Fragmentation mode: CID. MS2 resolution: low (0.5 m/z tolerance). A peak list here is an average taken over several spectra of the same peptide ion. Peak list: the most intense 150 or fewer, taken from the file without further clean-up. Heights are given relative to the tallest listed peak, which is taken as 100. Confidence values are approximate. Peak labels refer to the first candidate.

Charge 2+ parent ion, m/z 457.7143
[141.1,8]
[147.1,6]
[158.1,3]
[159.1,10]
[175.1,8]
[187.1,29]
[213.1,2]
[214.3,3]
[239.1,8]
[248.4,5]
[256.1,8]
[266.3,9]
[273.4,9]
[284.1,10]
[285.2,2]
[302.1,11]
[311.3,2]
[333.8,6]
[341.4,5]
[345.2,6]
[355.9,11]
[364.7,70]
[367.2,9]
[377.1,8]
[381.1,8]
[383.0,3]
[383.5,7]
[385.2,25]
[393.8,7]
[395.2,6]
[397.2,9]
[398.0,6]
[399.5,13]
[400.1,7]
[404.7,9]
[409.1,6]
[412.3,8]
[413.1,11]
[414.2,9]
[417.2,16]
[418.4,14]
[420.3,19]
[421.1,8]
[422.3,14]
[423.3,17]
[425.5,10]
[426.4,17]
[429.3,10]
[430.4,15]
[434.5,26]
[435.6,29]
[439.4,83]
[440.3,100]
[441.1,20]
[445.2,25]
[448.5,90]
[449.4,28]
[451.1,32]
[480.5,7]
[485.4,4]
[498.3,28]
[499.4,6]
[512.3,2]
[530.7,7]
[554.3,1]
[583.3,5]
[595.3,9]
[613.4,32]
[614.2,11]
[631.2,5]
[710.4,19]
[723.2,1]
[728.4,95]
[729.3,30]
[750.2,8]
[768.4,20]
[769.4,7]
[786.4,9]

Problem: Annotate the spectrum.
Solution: y1 147.1 | y3 385.2 | y4 498.3 | y5 613.4 | y6 728.4 | y6 2+ 364.7 | y7 2+ 429.3 | b2 187.1 | b3 302.1 | b4 417.2 | b6 631.2 | b7 768.4 | y3-H2O 367.2 | y6-H2O 710.4 | b5-H2O 512.3 | a2 159.1 | b3-H2O or y2 284.1 | p-H2O 2+ 448.5 | y4 13C 499.4 | y6 13C 729.3 | b7 13C 769.4

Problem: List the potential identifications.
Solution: {"GEDDLTHK": 0.99}

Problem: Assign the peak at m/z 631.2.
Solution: You are looking at b6 at m/z 631.2, which corresponds to the first 6 residues (GEDDLT), charge 1+.

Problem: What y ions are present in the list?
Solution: y1, y3, y4, y5, y6 and y7.

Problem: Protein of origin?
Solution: DNA-directed RNA polymerase II subunit rpb1 (rpb1, P36594), residues 264 to 271.